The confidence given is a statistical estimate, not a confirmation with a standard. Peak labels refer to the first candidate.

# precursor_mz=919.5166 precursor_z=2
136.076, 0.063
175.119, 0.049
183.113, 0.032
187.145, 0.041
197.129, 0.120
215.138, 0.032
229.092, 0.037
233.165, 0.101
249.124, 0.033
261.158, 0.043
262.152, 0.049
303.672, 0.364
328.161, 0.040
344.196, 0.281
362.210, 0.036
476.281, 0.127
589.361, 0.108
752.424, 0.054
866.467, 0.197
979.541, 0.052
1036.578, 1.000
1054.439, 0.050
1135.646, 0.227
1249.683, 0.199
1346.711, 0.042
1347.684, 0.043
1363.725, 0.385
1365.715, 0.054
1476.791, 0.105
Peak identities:
175.119: y_1 +R
262.152: y_2 +S
476.281: y_4 +TL
589.361: y_5 +L
752.424: y_6 +Y
866.467: y_7 +N
979.541: y_8 +L
1036.578: y_9 +G
1135.646: y_10 +V
1249.683: y_11 +N
1363.725: y_12 +N
1476.791: y_13 +L
215.138: b_2 +LT
362.210: b_3 +F
1346.711: y_12-NH3
197.129: b_2-H2O
344.196: b_3-H2O
187.145: a_2
229.092: int. NN
233.165: int. FL-CO
249.124: int. TF
261.158: int. FL
328.161: int. NNV
136.076: Imm-Y
Likeliest peptide: LTFLNNVGLNYLTLSR
Reliability: almost certain
Modifications: none
Formula: C84H136N22O24
Precursor error: +4.8 ppm
Intensity explained: 86%
Bonds covered: 13 of 15
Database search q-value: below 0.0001
Precursor neutral mass: 1837.019 Da
Residues whose order the peaks leave open: L1-T2, T13-L14

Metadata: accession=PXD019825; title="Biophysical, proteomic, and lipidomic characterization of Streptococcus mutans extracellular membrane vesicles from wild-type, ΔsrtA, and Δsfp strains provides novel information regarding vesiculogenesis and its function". The sample originates from Streptococcus mutans serotype C. Conditions of this sample: material: cytoplasmic membrane; medium: Terleckyj defined medium; genotype: wild type. Cleaved with trypsin. Spectra from Q Exactive HF.